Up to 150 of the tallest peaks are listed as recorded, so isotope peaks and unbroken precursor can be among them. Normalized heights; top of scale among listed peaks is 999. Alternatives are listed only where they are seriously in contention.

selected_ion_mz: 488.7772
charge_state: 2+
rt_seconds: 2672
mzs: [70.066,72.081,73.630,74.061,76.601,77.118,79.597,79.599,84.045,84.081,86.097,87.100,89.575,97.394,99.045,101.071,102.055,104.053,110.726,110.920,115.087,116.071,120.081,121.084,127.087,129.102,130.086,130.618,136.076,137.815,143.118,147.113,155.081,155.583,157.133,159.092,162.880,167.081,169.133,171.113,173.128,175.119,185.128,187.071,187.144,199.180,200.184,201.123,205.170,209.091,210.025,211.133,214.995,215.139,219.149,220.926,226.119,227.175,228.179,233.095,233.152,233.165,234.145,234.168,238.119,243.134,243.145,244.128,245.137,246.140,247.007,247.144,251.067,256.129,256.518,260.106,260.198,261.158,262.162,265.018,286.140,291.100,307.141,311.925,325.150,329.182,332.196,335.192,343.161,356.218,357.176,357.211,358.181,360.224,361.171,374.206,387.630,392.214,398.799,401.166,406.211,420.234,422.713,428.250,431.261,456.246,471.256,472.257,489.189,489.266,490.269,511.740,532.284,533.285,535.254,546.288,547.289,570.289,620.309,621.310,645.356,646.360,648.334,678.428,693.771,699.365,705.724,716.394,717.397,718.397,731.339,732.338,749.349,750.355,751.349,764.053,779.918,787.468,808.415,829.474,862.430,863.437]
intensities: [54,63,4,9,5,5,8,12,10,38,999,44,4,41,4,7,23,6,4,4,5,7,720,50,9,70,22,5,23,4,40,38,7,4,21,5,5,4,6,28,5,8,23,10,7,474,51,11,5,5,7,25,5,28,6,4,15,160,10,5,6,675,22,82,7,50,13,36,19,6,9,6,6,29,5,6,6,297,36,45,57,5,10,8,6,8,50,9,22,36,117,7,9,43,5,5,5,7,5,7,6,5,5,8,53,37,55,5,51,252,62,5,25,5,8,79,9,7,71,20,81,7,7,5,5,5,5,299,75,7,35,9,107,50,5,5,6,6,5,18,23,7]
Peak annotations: y1 (147.113) | y3 (360.224) | y6 (645.356) | y8 (829.474) | b2 (261.158) | b3 (332.196) | b4 (431.261) | b5 (546.288) | b7 (716.394) | y1-18 (129.102) | y1-17 (130.086) | y2-17 (244.128) | y7-17 (699.365) | b2-18 (243.145) | a2 (233.165) | int AV-28 (143.118) | int LA-28 (157.133) | int AV (171.113) | int LA (185.128) | int DA (187.071) | int AVD (286.140) | int AVDA (357.176) | imm. V (72.081) | imm. K-17 (84.081) | imm. L/I (86.097) | imm. F (120.081) | imm. L/I M+1 (87.100) | imm. F M+1 (121.084) | a2 M+1 (234.168) | b2 M+1 (262.162) | int AVDA M+1 (358.181) | b5 M+1 (547.289) | y6 M+1 (646.360) | b7 M+1 (717.397) | b7 M+2 (718.397)
Suggested sequence: FLAVDAVNK (confidence 99%)
Theoretical neutral mass: 975.5389 Da
Precursor mass error: +0.9 ppm
Explained intensity: 64%
Backbone bonds with an ion: 8 of 8
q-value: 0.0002
Measured neutral mass: 975.540 Da

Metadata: Proteolysis was carried out with trypsin. Spectra from Q Exactive, fragmentation method HCD.